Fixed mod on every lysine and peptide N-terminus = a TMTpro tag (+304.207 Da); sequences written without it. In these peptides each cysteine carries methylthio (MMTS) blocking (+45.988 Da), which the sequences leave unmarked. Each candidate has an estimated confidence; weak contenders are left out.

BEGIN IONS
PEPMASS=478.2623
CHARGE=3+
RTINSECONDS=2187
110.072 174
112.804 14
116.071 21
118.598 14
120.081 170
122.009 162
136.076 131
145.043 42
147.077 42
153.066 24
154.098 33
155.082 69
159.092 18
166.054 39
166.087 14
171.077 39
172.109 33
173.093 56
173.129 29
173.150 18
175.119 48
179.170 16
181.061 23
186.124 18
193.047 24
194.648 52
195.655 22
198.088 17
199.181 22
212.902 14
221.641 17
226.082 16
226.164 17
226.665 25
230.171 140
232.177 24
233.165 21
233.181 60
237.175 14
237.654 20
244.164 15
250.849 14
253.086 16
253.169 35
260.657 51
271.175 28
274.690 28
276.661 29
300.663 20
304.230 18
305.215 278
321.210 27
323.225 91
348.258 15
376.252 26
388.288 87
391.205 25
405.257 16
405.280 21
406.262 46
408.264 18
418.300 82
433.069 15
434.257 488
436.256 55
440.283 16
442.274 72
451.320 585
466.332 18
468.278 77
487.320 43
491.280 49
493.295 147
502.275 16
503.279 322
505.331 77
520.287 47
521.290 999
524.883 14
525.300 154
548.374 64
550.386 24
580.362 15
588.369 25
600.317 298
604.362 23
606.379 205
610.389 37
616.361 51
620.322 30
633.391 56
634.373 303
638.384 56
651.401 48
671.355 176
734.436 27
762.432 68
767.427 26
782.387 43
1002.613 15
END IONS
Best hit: ESLQACK, probability 0.75; or ESIQACK, probability 0.25
I/L variants: identical fragment masses.
Neutral mass: 1431.765 Da
Labelled peaks for the first candidate:
226.16,y1++
300.66,y2++
305.22,tag ion
406.26,a1
434.26,b1
451.32,y1
493.30,a2
503.28,b2-H2O
521.29,b2
600.32,y2
606.38,a3
616.36,b3-H2O
634.37,b3
671.36,y3
734.44,a4
762.43,b4
782.39,y4-NH3

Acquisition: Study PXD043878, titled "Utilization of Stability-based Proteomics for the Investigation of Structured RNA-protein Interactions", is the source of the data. Origin (species): Homo sapiens. The sample: strain: LNCaP; material: nuclear lysate. The digest was prepared with trypsin. MS instrument: Orbitrap Exploris 480 | fragmentation: HCD.